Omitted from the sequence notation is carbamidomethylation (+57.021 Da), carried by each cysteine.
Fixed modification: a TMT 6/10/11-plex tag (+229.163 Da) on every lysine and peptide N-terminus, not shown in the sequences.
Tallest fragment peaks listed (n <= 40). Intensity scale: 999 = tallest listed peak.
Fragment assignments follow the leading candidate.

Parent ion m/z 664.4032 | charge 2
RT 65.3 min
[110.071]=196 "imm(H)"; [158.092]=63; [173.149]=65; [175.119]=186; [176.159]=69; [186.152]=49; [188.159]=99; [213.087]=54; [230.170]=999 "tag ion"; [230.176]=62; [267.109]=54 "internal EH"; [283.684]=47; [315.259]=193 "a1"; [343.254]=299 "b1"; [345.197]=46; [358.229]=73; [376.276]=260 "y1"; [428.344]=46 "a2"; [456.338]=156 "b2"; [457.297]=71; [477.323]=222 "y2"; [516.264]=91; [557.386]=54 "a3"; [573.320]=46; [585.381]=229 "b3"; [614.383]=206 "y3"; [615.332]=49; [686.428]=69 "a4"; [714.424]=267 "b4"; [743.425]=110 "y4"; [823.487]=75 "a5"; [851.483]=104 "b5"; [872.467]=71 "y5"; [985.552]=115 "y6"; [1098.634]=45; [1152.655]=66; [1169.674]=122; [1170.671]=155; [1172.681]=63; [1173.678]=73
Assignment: LLEEHTK, probability 99%
Modifications: only the fixed ones
Elemental formula: C54[13C]8H104N12[15N]2O17
Share of listed intensity explained: 70%
Bonds covered: 6 of 6
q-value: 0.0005

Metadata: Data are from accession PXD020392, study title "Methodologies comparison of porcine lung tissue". The specimen is from Sus scrofa domesticus. The study compares lung proteomes of control pigs and pigs that breathed hydrogen sulfide, using this as a test case for MS2, SPS-MS3 and real-time-search MS3 acquisition of TMT-labelled peptides. All conditions are pooled in one TMT 11-plex, so each run holds a mix of control and H2S samples and differs only in acquisition method. Experimental condition: material: lung tissue; tmt mix: control and hydrogen sulfide inhalation lung samples; fraction: fraction 4. Cleaved with trypsin. The measurements used Orbitrap Fusion Lumos as the mass spectrometer and HCD for fragmentation.